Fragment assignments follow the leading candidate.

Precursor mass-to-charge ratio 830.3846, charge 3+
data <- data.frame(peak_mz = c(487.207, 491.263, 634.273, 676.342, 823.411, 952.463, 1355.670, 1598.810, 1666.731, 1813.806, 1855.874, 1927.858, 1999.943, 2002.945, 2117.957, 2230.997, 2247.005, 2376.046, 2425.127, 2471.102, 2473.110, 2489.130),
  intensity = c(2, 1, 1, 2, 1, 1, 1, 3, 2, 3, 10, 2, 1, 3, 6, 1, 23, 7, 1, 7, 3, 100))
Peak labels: {"491.263": "y5", "676.342": "y7 +NA", "823.411": "y8 +F", "952.463": "y9 +E", "1355.670": "y12 +M[+15.9949]KQ", "1855.874": "y17", "2002.945": "y18 +F", "2117.957": "y19 +D", "2247.005": "y20 +E", "2376.046": "y21 +E", "487.207": "b4", "634.273": "b5 +F", "1666.731": "b14", "1813.806": "b15 +F", "1927.858": "b16 +N", "2489.130": "precursor"}
Putative peptide: IEEDFGSLDQM[+15.9949]KQEFNAAASSR
Confidence: 90%
Mods: oxidation on M11 | Elemental formula: C104H161N29O40S | Theoretical neutral mass: 2488.1176 Da | Precursor mass error: +5.8 ppm | Share of listed intensity explained: 91% | Residues the ladder does not order: G6-Q10, M11-Q13, A18-R22

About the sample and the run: The sample under study is from Phytophthora nicotianae. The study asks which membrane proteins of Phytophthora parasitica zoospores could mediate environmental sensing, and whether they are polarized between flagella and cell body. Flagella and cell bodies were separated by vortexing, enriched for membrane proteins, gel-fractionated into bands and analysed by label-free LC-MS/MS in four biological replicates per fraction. The sample: material: zoospore flagella membrane fraction; time: zoospore stage; medium: V8 liquid medium, then 2% water agar for 7 days, zoospores released in water; extract: membrane-enriched (Mem-PER), SDS-PAGE gel band in-gel tryptic digest. Peptides were produced with trypsin as the protease. The experiment used timsTOF Pro as its mass spectrometer.